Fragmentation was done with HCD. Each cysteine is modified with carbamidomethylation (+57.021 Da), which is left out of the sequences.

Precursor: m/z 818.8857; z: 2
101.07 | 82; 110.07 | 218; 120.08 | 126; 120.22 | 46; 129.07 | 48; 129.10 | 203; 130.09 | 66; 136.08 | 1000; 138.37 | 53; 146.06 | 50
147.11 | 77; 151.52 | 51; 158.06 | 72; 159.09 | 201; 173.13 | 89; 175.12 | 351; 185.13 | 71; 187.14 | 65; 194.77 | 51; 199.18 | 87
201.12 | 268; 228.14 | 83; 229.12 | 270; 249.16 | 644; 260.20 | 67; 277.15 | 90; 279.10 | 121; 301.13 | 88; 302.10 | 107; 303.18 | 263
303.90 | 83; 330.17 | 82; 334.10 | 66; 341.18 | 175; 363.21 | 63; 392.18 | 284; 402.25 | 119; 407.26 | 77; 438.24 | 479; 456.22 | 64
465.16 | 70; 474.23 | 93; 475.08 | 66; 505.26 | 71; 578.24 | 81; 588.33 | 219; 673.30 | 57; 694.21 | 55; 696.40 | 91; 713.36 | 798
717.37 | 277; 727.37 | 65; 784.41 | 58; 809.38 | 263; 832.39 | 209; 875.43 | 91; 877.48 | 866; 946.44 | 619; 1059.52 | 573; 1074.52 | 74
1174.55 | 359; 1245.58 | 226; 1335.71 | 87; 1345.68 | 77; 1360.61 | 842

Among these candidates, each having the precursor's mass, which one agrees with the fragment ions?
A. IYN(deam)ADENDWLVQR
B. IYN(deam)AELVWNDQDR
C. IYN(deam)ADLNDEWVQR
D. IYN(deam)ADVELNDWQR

Choose C, IYN(deam)ADLNDEWVQR.

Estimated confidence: 99%
Peaks accounted for: {"136.08": "imm. Y", "1360.61": "y11", "249.16": "a2", "946.44": "y7", "1059.52": "y8", "1174.55": "y9", "175.12": "y1", "392.18": "b3", "717.37": "y5", "229.12": "int(DL)", "201.12": "int(DL-CO)", "303.18": "y2", "1245.58": "y10", "588.33": "y4", "832.39": "y6", "159.09": "imm. W", "279.10": "int(YN(deam))", "402.25": "y3", "302.10": "int(N(deam)AD)", "277.15": "b2", "228.14": "int(LN)", "101.07": "imm. Q", "578.24": "b5", "465.16": "int(YN(deam)AD)"}